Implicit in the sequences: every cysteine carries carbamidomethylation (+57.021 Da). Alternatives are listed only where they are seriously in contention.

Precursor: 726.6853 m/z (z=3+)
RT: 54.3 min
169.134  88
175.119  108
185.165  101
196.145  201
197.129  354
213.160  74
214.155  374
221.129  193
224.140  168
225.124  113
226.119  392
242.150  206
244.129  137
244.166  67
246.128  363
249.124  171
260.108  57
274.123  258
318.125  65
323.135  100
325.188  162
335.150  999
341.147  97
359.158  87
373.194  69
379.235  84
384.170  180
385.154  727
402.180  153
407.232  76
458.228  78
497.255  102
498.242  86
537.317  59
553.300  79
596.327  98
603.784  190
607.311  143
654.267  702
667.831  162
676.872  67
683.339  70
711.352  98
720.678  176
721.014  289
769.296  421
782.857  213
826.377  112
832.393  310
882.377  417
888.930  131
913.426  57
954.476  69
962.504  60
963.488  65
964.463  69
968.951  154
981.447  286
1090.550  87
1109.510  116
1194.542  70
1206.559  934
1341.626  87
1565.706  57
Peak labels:
- y1, 175.12
- y2, 335.15
- y5, 654.27
- y6, 769.30
- y6²⁺, 385.15
- y7, 882.38
- y8, 981.45
- y9, 1109.51
- y10, 1206.56
- y10²⁺, 603.78
- y11²⁺, 667.83
- y13²⁺, 782.86
- y14²⁺, 832.39
- y15²⁺, 888.93
- y16²⁺, 968.95
- b2, 242.15
- b3, 402.18
- y2-NH3, 318.13
- b2-H2O, 224.14
- b2-NH3, 225.12
- b3-H2O, 384.17
- b4-H2O, 497.26
- b4-NH3, 498.24
- b5-H2O, 596.33
- b6-H2O, 711.35
- b7-H2O, 826.38
- b8-H2O, 954.48
- a2, 214.16
- prec-H2O³⁺, 720.68
- prec-NH3³⁺, 721.01
- internal IV-CO, 185.17
- internal IV, 213.16
- internal PQ, 226.12
- internal DK, 244.13
- internal LC-CO, 246.13
- internal LC, 274.12
- internal PQV, 325.19
- internal DDK, 359.16
- internal VDDK, 458.23
- internal PQVLD, 553.30
Ranked matches:
1. QLCIVDDKPQVLDGFDCR [high, 99%]
Calculated mass: 2177.0245 Da
Error: +4.4 ppm
Stretches of unproven order: Q1-L2, G14-D16

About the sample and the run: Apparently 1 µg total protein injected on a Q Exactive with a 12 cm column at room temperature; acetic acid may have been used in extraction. The peptides come from proteins digested with trypsin. Fragmentation | HCD.